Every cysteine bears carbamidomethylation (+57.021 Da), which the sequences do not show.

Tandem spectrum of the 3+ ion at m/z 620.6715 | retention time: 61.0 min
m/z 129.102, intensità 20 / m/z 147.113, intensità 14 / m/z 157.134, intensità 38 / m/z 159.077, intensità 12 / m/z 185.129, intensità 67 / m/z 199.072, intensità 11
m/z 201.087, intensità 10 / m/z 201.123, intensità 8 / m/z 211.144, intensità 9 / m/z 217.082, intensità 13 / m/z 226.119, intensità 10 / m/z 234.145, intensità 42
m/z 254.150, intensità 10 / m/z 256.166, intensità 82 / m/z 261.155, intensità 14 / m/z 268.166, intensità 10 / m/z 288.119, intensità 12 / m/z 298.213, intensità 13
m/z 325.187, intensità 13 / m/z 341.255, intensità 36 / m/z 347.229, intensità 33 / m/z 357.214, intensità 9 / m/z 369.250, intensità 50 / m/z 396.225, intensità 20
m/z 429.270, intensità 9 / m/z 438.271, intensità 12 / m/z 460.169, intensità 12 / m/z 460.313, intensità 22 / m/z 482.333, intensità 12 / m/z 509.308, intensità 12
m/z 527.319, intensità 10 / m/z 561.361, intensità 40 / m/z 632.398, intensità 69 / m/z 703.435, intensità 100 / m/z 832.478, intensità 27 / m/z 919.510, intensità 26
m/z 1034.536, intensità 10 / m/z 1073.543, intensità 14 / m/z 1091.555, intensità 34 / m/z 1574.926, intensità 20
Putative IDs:
  LAAIISAEGDSEAATLLSK [99%]
Theoretical neutral mass: 1858.9888 Da; Explained intensity: 84%; Backbone bonds with an ion: 15 of 18; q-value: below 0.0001; Taxon: Schistosoma mansoni; Residues the ladder does not order: L1-A2, S6-E8
Fragment matches: {"y7": 703.44, "b3": 256.17, "y6": 632.40, "b2": 185.13, "b4": 369.25, "y2": 234.15, "y5": 561.36, "a2": 157.13, "a4": 341.26, "y11": 1091.56, "y3": 347.23, "y8": 832.48, "y9": 919.51, "y4": 460.31, "y1-H2O": 129.10, "y1": 147.11, "y11-H2O": 1073.54, "int(AII)": 298.21, "int(SE)": 217.08, "int(SA)": 159.08, "b5": 482.33, "int(SAE)": 288.12, "int(SE-H2O)": 199.07, "y10": 1034.54, "int(AE)": 201.09, "int(AATL)": 357.21, "int(IS)": 201.12}

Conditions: Sample source (organism): Schistosoma mansoni. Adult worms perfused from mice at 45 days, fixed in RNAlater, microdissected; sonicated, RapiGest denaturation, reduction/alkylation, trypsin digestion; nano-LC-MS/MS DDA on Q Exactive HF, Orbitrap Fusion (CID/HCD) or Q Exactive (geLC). Sample conditions: material: esophageal fragment; time: adult, 45 days after mouse infection. Peptides were generated by digestion with trypsin.